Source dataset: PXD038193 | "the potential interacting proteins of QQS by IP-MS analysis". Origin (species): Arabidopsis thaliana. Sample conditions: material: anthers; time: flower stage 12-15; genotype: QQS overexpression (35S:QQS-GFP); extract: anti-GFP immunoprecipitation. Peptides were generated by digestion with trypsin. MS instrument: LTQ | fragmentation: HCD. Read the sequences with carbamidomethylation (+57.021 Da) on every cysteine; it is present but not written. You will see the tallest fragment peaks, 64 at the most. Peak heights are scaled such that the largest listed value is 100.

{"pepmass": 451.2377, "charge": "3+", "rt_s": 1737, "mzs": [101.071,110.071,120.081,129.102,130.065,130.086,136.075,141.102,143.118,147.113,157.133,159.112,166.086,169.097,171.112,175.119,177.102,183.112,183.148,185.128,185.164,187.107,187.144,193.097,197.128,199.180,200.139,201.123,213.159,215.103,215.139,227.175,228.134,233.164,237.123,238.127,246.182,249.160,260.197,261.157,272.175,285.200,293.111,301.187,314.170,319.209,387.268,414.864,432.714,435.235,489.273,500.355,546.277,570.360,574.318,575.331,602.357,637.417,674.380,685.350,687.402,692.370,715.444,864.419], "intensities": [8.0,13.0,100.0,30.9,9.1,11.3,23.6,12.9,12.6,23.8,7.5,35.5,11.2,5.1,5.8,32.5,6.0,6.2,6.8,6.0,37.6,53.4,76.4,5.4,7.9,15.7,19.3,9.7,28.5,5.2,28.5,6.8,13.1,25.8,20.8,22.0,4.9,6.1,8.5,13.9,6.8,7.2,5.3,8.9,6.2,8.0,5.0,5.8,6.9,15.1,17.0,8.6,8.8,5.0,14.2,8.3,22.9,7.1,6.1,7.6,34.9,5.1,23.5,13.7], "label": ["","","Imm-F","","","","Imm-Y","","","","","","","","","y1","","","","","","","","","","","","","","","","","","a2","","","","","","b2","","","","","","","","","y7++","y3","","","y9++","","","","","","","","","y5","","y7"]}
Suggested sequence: FLNLGDEKPYR
Assignment confidence: 99%
Modifications: none
Calculated mass: 1350.6932 Da
Bonds covered: 5 of 10
Precursor neutral mass: 1350.691 Da
Order not fixed by the main ion series: F1-L2, N3-L4, G5-D6, E7-K8, P9-Y10